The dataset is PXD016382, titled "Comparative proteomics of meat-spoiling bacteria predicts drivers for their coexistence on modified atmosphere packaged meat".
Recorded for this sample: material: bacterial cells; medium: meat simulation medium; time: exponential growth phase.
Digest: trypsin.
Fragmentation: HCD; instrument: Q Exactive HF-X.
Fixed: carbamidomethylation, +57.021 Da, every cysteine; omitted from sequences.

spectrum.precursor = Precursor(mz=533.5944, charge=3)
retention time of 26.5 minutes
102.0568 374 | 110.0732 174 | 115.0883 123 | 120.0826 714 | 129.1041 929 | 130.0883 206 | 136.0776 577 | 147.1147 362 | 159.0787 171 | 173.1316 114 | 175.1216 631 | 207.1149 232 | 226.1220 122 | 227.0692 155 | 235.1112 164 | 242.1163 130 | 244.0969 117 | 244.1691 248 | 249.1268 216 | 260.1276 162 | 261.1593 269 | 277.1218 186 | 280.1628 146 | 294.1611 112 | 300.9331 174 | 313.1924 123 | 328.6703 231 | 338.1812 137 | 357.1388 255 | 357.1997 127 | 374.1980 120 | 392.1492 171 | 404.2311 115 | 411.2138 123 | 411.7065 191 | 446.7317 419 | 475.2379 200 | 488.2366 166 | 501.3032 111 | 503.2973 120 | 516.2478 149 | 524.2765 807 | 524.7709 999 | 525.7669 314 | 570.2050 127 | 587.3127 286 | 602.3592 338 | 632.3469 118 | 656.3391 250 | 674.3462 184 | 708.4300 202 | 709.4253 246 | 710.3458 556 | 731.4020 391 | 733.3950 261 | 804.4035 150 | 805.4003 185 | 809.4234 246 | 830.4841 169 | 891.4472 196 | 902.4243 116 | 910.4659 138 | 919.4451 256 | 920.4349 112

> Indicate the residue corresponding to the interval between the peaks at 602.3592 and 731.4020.
Delta = 129.0428; match: glutamate (E) (residue mass 129.0426).

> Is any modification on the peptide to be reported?
The answer is yes: oxidation on M4.

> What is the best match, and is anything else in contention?
ENNM[+15.9949]TYVETEKPK, probability 99%

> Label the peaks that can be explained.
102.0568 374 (a1) | 110.0732 174 (?) | 115.0883 123 (?) | 120.0826 714 (?) | 129.1041 929 (y1-H2O) | 130.0883 206 (y1-NH3) | 136.0776 577 (immonium Y) | 147.1147 362 (y1) | 159.0787 171 (?) | 173.1316 114 (?) | 175.1216 631 (?) | 207.1149 232 (?) | 226.1220 122 (?) | 227.0692 155 (b2-NH3) | 235.1112 164 (?) | 242.1163 130 (?) | 244.0969 117 (b2) | 244.1691 248 (y2) | 249.1268 216 (?) | 260.1276 162 (?) | 261.1593 269 (?) | 277.1218 186 (?) | 280.1628 146 (?) | 294.1611 112 (?) | 300.9331 174 (?) | 313.1924 123 (?) | 328.6703 231 (?) | 338.1812 137 (?) | 357.1388 255 (?) | 357.1997 127 (y6-H2O^2) | 374.1980 120 (?) | 392.1492 171 (?) | 404.2311 115 (?) | 411.2138 123 (?) | 411.7065 191 (?) | 446.7317 419 (?) | 475.2379 200 (?) | 488.2366 166 (?) | 501.3032 111 (?) | 503.2973 120 (?) | 516.2478 149 (?) | 524.2765 807 (?) | 524.7709 999 (?) | 525.7669 314 (?) | 570.2050 127 (?) | 587.3127 286 (?) | 602.3592 338 (y5) | 632.3469 118 (?) | 656.3391 250 (?) | 674.3462 184 (?) | 708.4300 202 (?) | 709.4253 246 (?) | 710.3458 556 (?) | 731.4020 391 (y6) | 733.3950 261 (?) | 804.4035 150 (?) | 805.4003 185 (?) | 809.4234 246 (?) | 830.4841 169 (?) | 891.4472 196 (?) | 902.4243 116 (?) | 910.4659 138 (?) | 919.4451 256 (?) | 920.4349 112 (?)
Likely co-fragmented peptide: VSM[+15.9949]TEVAGTR (2+, m/z 533.77): y1 175.1216, y4 404.2311, y5 503.2973, y6 632.3469, y7 733.3950